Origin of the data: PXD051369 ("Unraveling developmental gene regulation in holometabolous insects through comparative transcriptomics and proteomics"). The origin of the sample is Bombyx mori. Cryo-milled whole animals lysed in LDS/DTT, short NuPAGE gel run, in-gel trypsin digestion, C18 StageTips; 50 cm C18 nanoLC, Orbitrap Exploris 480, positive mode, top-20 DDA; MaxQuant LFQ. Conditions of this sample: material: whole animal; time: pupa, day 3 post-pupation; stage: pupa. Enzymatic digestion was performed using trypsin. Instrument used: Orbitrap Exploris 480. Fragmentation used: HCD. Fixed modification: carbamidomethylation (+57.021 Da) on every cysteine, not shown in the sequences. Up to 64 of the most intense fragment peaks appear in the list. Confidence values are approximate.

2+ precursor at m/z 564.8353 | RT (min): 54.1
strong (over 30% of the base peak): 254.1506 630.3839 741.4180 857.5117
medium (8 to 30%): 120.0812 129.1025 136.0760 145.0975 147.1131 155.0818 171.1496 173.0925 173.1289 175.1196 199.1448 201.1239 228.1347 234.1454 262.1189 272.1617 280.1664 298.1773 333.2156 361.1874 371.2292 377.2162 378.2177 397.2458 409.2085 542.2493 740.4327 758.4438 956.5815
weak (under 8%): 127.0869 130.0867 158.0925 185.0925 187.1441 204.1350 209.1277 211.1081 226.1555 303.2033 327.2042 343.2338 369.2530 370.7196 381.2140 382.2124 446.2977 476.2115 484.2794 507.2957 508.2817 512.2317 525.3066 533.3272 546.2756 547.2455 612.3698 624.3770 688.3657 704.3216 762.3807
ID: ATVVQPSIVSK
Estimated probability: 99%
Modified residues: none | Molecular formula: C50H89N13O16 | Monoisotopic mass: 1127.6550 Da | Mass error: +0.9 ppm | Matched intensity: 74% | Bonds covered: 9 of 10 | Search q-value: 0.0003 | Protein: Prostaglandin reductase 1 (101737085, A0A8R1WKI9) | Protein positions: 261-271 | Measured neutral mass: 1127.656 Da
Peak labels: 129.10 (y1-H2O+) | 130.09 (y1-NH3+) | 145.10 (a2+) | 147.11 (y1+) | 155.08 (b2-H2O+) | 171.15 (internal-VV-CO) | 173.09 (b2+) | 173.13 (internal-TV-CO) | 185.09 (internal-PS) | 199.14 (internal-VV) | 201.12 (internal-TV) | 228.13 (internal-VQ) | 234.15 (y2+) | 254.15 (b3-H2O+) | 272.16 (b3+) | 280.17 (internal-PSI-H2O) | 298.18 (internal-PSI) | 327.20 (internal-VVQ) | 333.22 (y3+) | 343.23 (a4+) | 370.72 (y7-H2O++) | 371.23 (b4+) | 397.25 (internal-PSIV) | 446.30 (y4+) | 484.28 (internal-PSIVS) | 533.33 (y5+) | 612.37 (y6-H2O+) | 630.38 (y6+) | 740.43 (y7-H2O+) | 741.42 (y7-NH3+) | 758.44 (y7+) | 857.51 (y8+) | 956.58 (y9+)